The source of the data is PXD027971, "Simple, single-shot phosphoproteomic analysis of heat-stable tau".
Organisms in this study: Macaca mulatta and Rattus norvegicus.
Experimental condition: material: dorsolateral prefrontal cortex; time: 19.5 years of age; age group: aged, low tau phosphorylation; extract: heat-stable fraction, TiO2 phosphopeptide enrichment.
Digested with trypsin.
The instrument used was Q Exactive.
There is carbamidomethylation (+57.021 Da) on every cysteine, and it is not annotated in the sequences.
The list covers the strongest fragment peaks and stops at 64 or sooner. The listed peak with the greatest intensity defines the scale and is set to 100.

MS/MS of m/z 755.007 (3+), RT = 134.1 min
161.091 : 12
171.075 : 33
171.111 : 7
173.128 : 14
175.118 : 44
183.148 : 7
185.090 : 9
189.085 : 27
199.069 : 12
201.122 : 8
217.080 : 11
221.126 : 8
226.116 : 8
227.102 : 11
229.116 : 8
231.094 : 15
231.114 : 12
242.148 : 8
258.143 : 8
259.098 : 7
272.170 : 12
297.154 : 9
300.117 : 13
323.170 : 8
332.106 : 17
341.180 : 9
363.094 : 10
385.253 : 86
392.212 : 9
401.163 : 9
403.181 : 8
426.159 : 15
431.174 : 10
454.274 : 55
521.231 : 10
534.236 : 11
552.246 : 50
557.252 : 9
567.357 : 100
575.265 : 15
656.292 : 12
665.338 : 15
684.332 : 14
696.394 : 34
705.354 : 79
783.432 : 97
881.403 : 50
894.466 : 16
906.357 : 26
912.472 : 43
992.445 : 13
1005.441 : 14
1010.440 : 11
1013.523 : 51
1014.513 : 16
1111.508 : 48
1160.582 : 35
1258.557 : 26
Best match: STEGSLSEDVFTESELS(ph)PIR (very high, 99%)
Elemental formula: C92H148N23O41P
Bonds covered: 11 of 19
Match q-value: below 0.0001
Protein match: Oxidation resistance protein 1 (OXR1, A0A5F7ZXG1)
Location: 330-349
Species: Macaca mulatta
Fragment ions:
m/z 175.12: y1
m/z 385.25: y3
m/z 552.25: y4
m/z 665.34: y5
m/z 881.40: y7
m/z 1010.44: y8
m/z 1111.51: y9
m/z 1258.56: y10
m/z 189.09: b2
m/z 575.27: b6
m/z 906.36: b9
m/z 1005.44: b10
m/z 454.27: y4-H3PO4
m/z 534.24: y4-H2O
m/z 567.36: y5-H3PO4
m/z 696.39: y6-H3PO4
m/z 783.43: y7-H3PO4
m/z 392.21: y7-H3PO4²⁺
m/z 912.47: y8-H3PO4
m/z 992.45: y8-H2O
m/z 1013.52: y9-H3PO4
m/z 1160.58: y10-H3PO4
m/z 171.08: b2-H2O
m/z 300.12: b3-H2O
m/z 557.25: b6-H2O
m/z 161.09: a2
m/z 173.13: internal-SL-CO
m/z 199.07: internal-SE-H2O
m/z 201.12: internal-SL
m/z 217.08: internal-SE
m/z 231.09: internal-TE
m/z 258.14: internal-GSL
m/z 332.11: internal-SED
m/z 431.17: internal-SEDV